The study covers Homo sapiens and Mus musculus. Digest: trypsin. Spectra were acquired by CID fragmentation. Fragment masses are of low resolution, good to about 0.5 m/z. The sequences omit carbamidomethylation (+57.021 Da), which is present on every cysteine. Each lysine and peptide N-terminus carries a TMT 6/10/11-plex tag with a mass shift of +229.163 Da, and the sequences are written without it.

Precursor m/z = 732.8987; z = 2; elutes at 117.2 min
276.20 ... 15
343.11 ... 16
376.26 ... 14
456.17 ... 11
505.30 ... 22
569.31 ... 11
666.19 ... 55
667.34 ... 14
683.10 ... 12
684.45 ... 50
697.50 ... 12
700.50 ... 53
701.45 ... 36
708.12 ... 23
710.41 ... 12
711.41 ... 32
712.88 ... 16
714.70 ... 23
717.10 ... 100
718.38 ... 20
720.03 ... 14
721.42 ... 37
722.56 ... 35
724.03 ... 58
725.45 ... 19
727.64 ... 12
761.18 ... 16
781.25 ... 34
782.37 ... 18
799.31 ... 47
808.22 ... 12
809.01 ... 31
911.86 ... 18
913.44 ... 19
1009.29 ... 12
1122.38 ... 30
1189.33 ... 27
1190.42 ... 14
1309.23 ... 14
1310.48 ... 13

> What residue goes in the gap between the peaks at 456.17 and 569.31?
The separation is 113.14, consistent with leucine or isoleucine (L/I) at residue mass 113.08.

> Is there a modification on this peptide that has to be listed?
Modifications to report: none.

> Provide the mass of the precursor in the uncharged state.
1463.783 Da, from (m/z − 1.00728) × 2.

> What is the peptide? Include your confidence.
ILLDDNFETR (high)

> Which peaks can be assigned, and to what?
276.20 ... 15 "none"
343.11 ... 16 "b1"
376.26 ... 14 "none"
456.17 ... 11 "b2"
505.30 ... 22 "y8 2+"
569.31 ... 11 "b3"
666.19 ... 55 "y5"
667.34 ... 14 "y5 isotope"
683.10 ... 12 "none"
684.45 ... 50 "b4"
697.50 ... 12 "none"
700.50 ... 53 "none"
701.45 ... 36 "none"
708.12 ... 23 "none"
710.41 ... 12 "none"
711.41 ... 32 "none"
712.88 ... 16 "none"
714.70 ... 23 "none"
717.10 ... 100 "none"
718.38 ... 20 "none"
720.03 ... 14 "none"
721.42 ... 37 "none"
722.56 ... 35 "none"
724.03 ... 58 "precursor-H2O 2+"
725.45 ... 19 "none"
727.64 ... 12 "none"
761.18 ... 16 "none"
781.25 ... 34 "y6"
782.37 ... 18 "y6 isotope"
799.31 ... 47 "b5"
808.22 ... 12 "none"
809.01 ... 31 "none"
911.86 ... 18 "none"
913.44 ... 19 "b6"
1009.29 ... 12 "y8"
1122.38 ... 30 "y9"
1189.33 ... 27 "none"
1190.42 ... 14 "none"
1309.23 ... 14 "none"
1310.48 ... 13 "none"